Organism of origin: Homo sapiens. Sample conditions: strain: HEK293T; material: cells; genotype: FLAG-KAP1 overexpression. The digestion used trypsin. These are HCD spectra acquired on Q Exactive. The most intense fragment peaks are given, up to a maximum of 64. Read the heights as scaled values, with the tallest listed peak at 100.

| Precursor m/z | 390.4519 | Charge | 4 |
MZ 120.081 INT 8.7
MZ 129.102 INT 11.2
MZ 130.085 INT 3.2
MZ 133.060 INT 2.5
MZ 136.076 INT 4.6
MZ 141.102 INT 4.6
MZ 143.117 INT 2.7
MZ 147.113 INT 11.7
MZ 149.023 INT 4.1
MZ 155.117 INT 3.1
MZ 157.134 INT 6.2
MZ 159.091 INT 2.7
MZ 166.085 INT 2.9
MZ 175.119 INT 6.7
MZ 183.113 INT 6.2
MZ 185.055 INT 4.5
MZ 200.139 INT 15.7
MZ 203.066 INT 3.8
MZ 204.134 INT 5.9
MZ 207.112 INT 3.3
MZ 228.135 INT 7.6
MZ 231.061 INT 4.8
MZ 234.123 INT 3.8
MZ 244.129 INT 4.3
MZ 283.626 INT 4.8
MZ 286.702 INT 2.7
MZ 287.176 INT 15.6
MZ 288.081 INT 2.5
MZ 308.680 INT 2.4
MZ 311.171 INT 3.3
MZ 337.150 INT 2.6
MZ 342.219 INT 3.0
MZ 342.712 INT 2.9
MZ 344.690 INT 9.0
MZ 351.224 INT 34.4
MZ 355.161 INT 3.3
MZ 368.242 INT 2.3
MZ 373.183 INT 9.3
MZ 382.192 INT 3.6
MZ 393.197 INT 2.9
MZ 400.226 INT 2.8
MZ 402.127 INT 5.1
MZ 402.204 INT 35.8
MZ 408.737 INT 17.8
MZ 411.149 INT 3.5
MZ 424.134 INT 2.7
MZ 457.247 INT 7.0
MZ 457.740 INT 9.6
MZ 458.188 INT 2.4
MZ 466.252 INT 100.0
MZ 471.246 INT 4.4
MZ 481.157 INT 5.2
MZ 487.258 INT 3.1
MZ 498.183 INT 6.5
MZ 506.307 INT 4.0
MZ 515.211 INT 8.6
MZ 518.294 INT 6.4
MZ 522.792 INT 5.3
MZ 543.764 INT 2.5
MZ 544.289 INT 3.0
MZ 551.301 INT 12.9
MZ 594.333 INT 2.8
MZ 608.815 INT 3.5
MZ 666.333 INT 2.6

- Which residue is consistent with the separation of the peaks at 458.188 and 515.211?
  Gap of 57.023 observed, consistent with residue mass 57.021 for glycine (G).

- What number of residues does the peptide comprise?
  13 amino acid residues.

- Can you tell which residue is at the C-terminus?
  Lysine [K].

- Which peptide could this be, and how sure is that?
  1. NLDDGIDDERLRK, 99%

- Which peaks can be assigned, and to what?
  466.252 -> y7 2+ | 351.224 -> y5 2+ | 408.737 -> y6 2+ | 200.139 -> a2 | 551.301 -> y9 2+ | 147.113 -> y1 | 129.102 -> y1-H2O | 457.740 -> y7-NH3 2+ | 515.211 -> b5 | 228.135 -> b2 | 457.247 -> y7-H2O 2+ | 498.183 -> b5-NH3 | 522.792 -> y8 2+ | 231.061 -> internal DD | 203.066 -> internal DD-CO | 608.815 -> y10 2+ | 311.171 -> y7 3+ | 130.085 -> y1-NH3 | 342.219 -> y5-H2O 2+ | 342.712 -> y5-NH3 2+ | 400.226 -> y6-NH3 2+ | 286.702 -> y4 2+ | 666.333 -> y11 2+ | 288.081 -> internal DDG | 458.188 -> b4

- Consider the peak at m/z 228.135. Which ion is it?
  Ion: b2. m/z: 228.135. Corresponds to the first 2 residues (NL), charge 1+.

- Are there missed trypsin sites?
  Cleavage was missed after R10 and R12, for a total of 2.